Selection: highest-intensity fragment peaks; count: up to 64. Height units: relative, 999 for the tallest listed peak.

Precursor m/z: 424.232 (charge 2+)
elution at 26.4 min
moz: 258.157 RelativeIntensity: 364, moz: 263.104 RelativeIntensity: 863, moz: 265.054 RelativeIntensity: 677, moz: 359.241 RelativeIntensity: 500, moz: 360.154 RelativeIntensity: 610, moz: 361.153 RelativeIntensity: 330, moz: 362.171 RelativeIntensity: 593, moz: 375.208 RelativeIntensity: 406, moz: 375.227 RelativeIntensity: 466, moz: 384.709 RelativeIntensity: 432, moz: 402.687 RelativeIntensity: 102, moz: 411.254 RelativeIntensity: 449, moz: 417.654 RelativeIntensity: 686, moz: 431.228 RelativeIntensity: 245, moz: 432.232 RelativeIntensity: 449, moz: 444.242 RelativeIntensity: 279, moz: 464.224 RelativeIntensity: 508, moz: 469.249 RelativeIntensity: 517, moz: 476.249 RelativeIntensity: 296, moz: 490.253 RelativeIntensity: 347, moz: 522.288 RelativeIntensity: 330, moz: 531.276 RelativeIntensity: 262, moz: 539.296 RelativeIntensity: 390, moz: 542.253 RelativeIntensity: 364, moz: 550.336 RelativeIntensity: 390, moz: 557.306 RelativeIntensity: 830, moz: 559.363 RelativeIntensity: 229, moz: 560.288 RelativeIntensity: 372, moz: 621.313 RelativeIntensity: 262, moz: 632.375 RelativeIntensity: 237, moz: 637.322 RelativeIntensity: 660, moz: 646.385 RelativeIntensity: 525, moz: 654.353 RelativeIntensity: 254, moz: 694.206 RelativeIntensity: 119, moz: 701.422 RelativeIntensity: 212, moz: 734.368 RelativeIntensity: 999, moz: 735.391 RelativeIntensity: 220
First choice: IPDFVEK (prob. 95%)
Elemental formula: C40H62N8O12
Monoisotopic mass: 846.4487 Da
Explained intensity: 16%
Protein match: Transcriptional regulator, LysR family (BruAb2_0327, Q579C5)
Protein positions: 117-123
Protein's organism: Brucella abortus
Fragment annotation:
375.227: y3
522.288: y4
637.322: y5
734.368: y6

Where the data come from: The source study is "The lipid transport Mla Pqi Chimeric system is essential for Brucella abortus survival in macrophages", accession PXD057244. organism=Brucella abortus. The peptides come from proteins digested with trypsin. What were the spectra measured on? timsTOF Pro.